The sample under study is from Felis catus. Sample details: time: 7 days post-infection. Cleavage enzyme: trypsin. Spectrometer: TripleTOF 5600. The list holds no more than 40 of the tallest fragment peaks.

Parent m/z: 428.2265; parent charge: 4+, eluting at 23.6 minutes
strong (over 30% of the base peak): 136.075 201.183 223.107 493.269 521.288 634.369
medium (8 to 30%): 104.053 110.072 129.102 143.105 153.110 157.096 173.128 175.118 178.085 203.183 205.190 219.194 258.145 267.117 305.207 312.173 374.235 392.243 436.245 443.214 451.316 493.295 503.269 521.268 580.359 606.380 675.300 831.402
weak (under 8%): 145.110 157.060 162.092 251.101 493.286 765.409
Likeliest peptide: (+304.21)-SEIMYSDEK(+304.21)
Assignment confidence: very high, 99%
Calculated mass: 1708.8803 Da | Precursor error: -2.0 ppm | Explained intensity: 38% | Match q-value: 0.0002
Fragment annotation:
ion	m/z
immonium M	104.053
immonium Y	136.075
b1	392.243
y1	451.316
a2	493.295
b2	521.288
y2	580.359
a3	606.380
b3	634.369
b4	765.409